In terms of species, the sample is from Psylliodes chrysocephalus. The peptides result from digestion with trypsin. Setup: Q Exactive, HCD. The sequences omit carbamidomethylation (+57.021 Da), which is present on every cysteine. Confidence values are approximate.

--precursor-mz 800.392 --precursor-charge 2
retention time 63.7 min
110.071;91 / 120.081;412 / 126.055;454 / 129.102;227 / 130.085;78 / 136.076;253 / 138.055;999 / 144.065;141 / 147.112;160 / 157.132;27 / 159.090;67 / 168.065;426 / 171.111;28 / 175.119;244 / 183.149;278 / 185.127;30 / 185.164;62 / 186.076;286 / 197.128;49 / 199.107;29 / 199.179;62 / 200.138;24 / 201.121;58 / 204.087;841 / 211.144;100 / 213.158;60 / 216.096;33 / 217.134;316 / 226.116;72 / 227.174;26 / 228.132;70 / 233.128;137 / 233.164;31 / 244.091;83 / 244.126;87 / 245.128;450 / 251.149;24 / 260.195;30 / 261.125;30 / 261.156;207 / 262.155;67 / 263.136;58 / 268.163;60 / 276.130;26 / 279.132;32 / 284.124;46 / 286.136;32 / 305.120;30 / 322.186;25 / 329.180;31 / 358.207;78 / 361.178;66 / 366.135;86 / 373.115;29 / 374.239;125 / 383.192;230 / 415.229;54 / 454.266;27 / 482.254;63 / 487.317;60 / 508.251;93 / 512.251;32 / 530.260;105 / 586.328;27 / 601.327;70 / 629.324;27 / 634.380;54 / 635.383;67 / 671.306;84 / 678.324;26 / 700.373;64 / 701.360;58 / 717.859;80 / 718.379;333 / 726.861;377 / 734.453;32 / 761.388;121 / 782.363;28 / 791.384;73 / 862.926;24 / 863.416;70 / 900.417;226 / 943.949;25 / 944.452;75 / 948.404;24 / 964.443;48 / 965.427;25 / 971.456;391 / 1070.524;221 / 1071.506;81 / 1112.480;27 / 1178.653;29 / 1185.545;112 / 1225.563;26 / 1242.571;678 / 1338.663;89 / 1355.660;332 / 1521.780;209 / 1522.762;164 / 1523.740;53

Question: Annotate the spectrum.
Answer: 120.081 -> Imm-F; 136.076 -> Imm-Y; 175.119 -> y1; 217.134 -> a2; 245.128 -> b2; 268.163 -> internal PIG; 358.207 -> b3; 361.178 -> y3; 383.192 -> internal PIGD; 415.229 -> b4; 508.251 -> y4; 512.251 -> b5-H2O; 530.260 -> b5; 629.324 -> b6; 671.306 -> y5; 678.324 -> y12++; 700.373 -> b7; 717.859 -> y13-H2O++; 726.861 -> y13++; 791.384 -> precursor-H2O++; 900.417 -> y7; 971.456 -> y8; 1070.524 -> y9; 1185.545 -> y10; 1225.563 -> y11-NH3; 1242.571 -> y11; 1355.660 -> y12

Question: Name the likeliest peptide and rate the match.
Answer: FPIGDVATQYFADR - 99%

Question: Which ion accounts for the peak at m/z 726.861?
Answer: That's y13++ at m/z 726.861, in other words the last 13 residues (PIGDVATQYFADR), charge 2+.

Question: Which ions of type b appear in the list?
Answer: b2, b3, b4, b5, b6 and b7.

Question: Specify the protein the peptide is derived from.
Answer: T-complex protein 1 subunit eta (PSYICH_LOCUS2662, A0A9P0CN94), residues 293 to 306.